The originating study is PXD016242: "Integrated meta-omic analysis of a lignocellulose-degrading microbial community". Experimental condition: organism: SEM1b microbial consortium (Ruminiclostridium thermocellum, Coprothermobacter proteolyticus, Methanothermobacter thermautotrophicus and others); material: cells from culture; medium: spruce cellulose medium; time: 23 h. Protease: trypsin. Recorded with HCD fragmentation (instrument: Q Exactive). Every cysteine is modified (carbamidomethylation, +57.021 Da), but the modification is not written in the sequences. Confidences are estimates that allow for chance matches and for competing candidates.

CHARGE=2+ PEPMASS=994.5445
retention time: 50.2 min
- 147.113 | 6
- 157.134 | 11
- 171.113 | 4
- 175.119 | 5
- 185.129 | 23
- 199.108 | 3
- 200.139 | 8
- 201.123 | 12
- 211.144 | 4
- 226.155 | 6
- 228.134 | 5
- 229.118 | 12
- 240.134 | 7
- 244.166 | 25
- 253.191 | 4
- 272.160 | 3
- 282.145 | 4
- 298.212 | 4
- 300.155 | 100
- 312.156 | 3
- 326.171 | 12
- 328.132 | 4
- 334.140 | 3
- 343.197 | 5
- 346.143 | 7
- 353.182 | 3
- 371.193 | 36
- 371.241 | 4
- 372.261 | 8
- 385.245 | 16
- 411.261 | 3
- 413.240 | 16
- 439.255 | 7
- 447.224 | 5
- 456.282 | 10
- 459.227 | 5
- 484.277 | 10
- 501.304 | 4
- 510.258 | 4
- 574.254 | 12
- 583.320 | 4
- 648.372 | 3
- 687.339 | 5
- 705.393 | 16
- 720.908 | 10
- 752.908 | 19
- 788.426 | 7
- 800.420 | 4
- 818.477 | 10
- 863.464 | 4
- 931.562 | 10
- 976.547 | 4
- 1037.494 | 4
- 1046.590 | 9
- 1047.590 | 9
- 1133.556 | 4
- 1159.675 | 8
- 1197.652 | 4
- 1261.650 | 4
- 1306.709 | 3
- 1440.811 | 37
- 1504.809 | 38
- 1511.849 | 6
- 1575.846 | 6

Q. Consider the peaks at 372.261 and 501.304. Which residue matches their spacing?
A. The spacing of 129.043 matches glutamate (E), whose residue mass is 129.043.

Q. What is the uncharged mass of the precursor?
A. Take the m/z, subtract 1.00728, multiply what remains by 2, and you get 1987.074 Da.

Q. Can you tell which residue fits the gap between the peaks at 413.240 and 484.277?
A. Difference 71.037, in line with alanine (A) (residue mass 71.037).

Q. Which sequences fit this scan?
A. LADLAPTM[Oxidation]LDILGFEKPK
Assignment confidence: very strong

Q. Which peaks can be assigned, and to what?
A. 300.155 (b3); 1504.809 (y13); 1440.811 (y13-CH4SO); 371.193 (int ADLA); 244.166 (y2); 185.129 (b2); 752.908 (y13 2+); 385.245 (a4); 705.393 (y6); 413.240 (b4); 574.254 (int PTM[Oxidation]LD); 201.123 (int DL-CO); 229.118 (int DL); 157.134 (a2); 818.477 (y7); 484.277 (b5); 931.562 (y8); 456.282 (a5); 720.908 (y13-CH4SO 2+); 1047.590 (y9 M+1); 1046.590 (y9); 372.261 (y3); 1159.675 (y10); 346.143 (int PTM[Oxidation]); 788.426 (y14 2+); 226.155 (y2-H2O); 1575.846 (y14); 1511.849 (y14-CH4SO); 147.113 (y1); 459.227 (int PTM[Oxidation]L); 687.339 (int PTM[Oxidation]LDI); 447.224 (int LGFE); 328.132 (int PTM[Oxidation]-H2O); 171.113 (int LG); 282.145 (b3-H2O); 501.304 (y4); 334.140 (int GFE); 648.372 (y5); 199.108 (int PT); 1306.709 (y11); 272.160 (a3)

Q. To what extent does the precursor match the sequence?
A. Error +2.2 ppm vs. calculated m/z 994.5423.

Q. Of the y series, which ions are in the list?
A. y1, y2, y3, y4, y5, y6, y7, y8, y9, y10, y11, y13 and y14.